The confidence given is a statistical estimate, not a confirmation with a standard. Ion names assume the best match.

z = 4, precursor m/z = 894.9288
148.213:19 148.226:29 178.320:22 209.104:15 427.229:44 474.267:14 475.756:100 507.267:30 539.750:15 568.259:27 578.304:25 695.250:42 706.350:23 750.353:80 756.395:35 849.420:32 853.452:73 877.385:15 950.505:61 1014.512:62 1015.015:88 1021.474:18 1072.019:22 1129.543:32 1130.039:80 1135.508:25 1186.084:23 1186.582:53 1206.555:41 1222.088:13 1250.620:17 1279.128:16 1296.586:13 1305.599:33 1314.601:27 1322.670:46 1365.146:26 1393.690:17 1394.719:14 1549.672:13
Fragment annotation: b2 at 209.104; y8++ at 427.229; y4 at 474.267; y9++ at 475.756; b5 at 507.267; b12++ at 539.750; b13++ at 568.259; b6 at 578.304; b8 at 750.353; y7 at 756.395; b9 at 849.420; y8 at 853.452; y9 at 950.505; y20++ at 1014.512; y20++ isotope at 1015.015; b11 at 1021.474; y21++ at 1072.019; y22++ at 1129.543; y22++ isotope at 1130.039; b13 at 1135.508; y23++ at 1186.084; y23++ isotope at 1186.582; b14 at 1206.555; b28-NH3++ at 1305.599; y13 at 1322.670
Sequence: HAANLAGDVGDGGALDDPESLAHAPSTSPPPGQPTTR, probability 99%
Molecular formula: C150H234N46O56; Calculated mass: 3575.6877 Da; Error: -0.4 ppm; Share of listed intensity explained: 78%; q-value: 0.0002; Precursor neutral mass: 3575.686 Da; Residues the ladder does not order: H1-A2, A3-L5, G7-D8, G10-D11, P18-A24, P25-S28, P31-Q33, P34-R37

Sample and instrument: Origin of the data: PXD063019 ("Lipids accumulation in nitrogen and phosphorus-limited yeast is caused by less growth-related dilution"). Organisms in this study: Yarrowia lipolytica and Rhodotorula toruloides. Sample details: strain: IFO0880; material: cells; method: label-free data-dependent acquisition, Orbitrap Fusion Lumos. The digestion used trypsin. For these spectra the fragmentation method was HCD.